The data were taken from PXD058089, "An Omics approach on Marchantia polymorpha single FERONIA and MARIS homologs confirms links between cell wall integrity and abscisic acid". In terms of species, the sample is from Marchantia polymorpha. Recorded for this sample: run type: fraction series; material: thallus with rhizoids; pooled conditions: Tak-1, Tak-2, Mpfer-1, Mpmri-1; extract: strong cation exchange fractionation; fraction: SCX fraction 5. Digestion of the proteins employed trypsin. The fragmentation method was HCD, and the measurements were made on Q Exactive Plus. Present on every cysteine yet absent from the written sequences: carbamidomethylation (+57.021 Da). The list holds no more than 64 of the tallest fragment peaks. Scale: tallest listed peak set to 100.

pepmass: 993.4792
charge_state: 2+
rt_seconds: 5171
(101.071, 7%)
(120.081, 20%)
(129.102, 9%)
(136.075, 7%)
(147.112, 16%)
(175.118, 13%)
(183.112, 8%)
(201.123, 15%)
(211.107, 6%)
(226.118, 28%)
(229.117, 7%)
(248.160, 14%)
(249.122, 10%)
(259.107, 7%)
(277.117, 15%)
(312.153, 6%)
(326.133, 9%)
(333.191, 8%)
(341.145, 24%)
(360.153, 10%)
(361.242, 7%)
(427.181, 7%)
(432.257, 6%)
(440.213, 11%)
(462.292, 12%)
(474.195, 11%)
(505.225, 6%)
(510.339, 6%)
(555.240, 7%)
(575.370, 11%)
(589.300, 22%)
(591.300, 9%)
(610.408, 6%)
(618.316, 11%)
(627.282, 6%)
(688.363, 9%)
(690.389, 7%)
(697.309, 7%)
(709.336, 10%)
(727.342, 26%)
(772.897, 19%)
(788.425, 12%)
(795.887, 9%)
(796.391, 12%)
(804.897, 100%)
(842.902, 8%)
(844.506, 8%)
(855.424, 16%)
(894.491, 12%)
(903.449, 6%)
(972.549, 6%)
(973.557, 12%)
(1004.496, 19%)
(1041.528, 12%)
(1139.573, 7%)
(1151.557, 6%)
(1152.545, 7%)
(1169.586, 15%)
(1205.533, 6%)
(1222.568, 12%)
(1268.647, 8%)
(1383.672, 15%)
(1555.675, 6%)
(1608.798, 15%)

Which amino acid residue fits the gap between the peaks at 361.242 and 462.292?
The separation is 101.050, consistent with threonine (T) at residue mass 101.048.

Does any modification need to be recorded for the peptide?
Yes. Modification(s): oxidation on M9.

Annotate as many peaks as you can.
147.112: y1 | 248.160: y2 | 361.242: y3 | 462.292: y4 | 575.370: y5 | 894.491: y8 | 1041.528: y9 | 1169.586: y10 | 1268.647: y11 | 1383.672: y12 | 1608.798: y14 | 804.897: y14(2+) | 855.424: y15(2+) | 277.117: b2 | 129.102: y1-18 | 1151.557: y10-18 | 1152.545: y10-17 | 772.897: y14-64(2+) | 795.887: y14-18(2+) | 796.391: y14-17(2+) | 259.107: b2-18 | 360.153: b3-18 | 249.122: a2 | 201.123: internal DI-28 | 226.118: internal PQ | 229.117: internal DI | 341.145: internal PQD | 440.213: internal PQDV | 101.071: immonium Q | 120.081: immonium F

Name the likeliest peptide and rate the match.
EFTPQDVQM(+15.99)GFDITLTK, probability 0.99